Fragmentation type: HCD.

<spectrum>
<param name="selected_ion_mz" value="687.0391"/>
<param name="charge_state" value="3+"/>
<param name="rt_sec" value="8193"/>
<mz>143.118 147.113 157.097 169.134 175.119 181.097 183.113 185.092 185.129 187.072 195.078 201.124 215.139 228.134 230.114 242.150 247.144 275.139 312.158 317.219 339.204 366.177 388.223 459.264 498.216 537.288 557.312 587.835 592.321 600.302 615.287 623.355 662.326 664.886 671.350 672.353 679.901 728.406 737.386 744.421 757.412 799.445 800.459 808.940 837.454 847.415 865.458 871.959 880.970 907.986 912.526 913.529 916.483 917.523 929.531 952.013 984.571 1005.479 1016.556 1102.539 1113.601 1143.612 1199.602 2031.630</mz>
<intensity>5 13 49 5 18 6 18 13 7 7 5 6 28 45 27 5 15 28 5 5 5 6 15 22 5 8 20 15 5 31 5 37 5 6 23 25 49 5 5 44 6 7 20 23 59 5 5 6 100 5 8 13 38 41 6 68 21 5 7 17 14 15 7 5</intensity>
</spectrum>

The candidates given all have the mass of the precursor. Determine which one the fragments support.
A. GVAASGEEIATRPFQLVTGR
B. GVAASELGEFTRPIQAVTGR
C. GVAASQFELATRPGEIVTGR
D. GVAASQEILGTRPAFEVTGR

A. Tally of matched b and y ions: 14 for A, 8 for B, 8 for C and 8 for D.

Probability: 99%
Assignments: y1+ (175.12), y8+ (917.52), y8++ (459.26), y10++ (587.84), y11++ (623.36), y12++ (679.90), y13++ (744.42), y14++ (808.94), y15++ (837.45), y16++ (880.97), y17++ (916.48), y18++ (952.01), b2+ (157.10), b3+ (228.13), y16-H2O++ (871.96), y17-NH3++ (907.99), int VT-H2O (183.11), int IA (185.13), int GE (187.07), int VT (201.12), int AAS (230.11), int QL (242.15)